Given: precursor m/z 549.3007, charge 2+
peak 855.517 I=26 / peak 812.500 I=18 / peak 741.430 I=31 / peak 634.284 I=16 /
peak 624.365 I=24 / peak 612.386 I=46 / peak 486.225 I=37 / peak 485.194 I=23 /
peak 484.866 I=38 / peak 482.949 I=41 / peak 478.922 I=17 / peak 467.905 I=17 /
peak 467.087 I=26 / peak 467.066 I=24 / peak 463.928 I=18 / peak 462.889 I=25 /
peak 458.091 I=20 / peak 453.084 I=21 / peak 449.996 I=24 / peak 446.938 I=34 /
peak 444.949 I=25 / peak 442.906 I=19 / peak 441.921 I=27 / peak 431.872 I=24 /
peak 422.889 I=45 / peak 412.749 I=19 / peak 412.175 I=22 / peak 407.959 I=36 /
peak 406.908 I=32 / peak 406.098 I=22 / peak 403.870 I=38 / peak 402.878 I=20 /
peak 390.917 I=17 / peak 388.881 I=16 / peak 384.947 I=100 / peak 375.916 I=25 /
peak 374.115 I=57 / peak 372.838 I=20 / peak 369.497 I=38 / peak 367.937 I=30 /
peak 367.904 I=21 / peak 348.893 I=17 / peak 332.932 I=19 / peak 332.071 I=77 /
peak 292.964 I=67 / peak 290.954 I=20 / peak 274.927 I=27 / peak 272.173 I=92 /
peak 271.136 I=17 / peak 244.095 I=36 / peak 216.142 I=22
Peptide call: NELENLIPR
ID confidence: fairly high
Mass error: -0.8 ppm | Intensity explained: 15% | Bond coverage: 4 of 8 | Taxon: Plasmodium falciparum | Observed mass: 1096.587 Da | Stretches of unproven order: N1-E2, N5-I7, P8-R9
Fragment matches: y2+ (272.173), y5+ (612.386), y6+ (741.430), b2+ (244.095), b4+ (486.225)

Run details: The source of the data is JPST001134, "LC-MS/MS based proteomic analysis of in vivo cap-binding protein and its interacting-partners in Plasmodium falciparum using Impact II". The sample comes from Plasmodium falciparum 3D7. The study asks which Plasmodium falciparum proteins bind the mRNA 5′-cap in vivo, to test whether eIF4E, eIF4A and eIF4G form an eIF4F complex. Native parasite protein extract was bound to m7GTP agarose beads, eluted with m7GTP and analysed by LC-MS/MS, with non-methylated GTP beads as the control. The proteins underwent trypsin digestion. Instrument of acquisition: impact II.